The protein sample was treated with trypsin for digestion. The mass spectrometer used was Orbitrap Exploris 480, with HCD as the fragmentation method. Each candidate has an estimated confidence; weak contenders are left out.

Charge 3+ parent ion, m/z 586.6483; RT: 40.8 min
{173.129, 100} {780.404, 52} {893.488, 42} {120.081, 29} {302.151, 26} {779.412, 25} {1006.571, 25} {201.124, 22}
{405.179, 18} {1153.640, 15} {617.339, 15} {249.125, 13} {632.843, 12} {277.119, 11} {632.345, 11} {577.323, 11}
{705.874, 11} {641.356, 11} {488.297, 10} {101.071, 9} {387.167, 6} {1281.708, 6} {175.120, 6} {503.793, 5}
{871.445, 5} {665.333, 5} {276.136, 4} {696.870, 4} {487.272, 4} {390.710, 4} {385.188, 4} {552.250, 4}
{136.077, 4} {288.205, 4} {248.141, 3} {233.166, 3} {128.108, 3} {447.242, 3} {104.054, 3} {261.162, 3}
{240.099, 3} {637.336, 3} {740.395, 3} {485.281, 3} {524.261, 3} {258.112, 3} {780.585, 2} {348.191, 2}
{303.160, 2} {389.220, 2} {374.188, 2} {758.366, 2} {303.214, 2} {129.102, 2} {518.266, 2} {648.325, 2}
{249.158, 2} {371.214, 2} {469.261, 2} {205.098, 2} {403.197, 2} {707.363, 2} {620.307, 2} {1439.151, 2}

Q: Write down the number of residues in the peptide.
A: 14 residues in total.

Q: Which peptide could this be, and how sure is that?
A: SIFEQFLLYEGQKR
Chance of being right: 99%

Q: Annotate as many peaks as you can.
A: 175.120: y1, 303.214: y2, 488.297: y4, 617.339: y5, 780.404: y6, 390.710: y6++, 893.488: y7, 447.242: y7++, 1006.571: y8, 503.793: y8++, 1153.640: y9, 577.323: y9++, 1281.708: y10, 641.356: y10++, 705.874: y11++, 779.412: y12++, 201.124: b2, 348.191: b3, 632.345: y10-H2O++, 632.843: y10-NH3++, 696.870: y11-H2O++, 173.129: a2, 233.166: internal IF-CO, 248.141: internal QF-CO, 249.125: internal FE-CO, 261.162: internal IF, 276.136: internal QF, 277.119: internal FE, 387.167: internal FEQ-H2O, 389.220: internal QFL, 405.179: internal FEQ, 518.266: internal IFEQ, 552.250: internal FEQF, 101.071: Imm-Q, 120.081: Imm-F, 136.077: Imm-Y

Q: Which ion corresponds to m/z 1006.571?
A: The ion observed at m/z 1006.571 is y8. It represents the last 8 residues (LLYEGQKR), charge 1+.

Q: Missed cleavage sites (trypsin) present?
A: 1, located after K13.

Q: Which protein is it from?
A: AAA family ATPase (GFC01_09920, A0A6N7IRA6, Desulfofundulus thermobenzoicus), residues 57 to 70 (not unique: other genes encoding it, 1).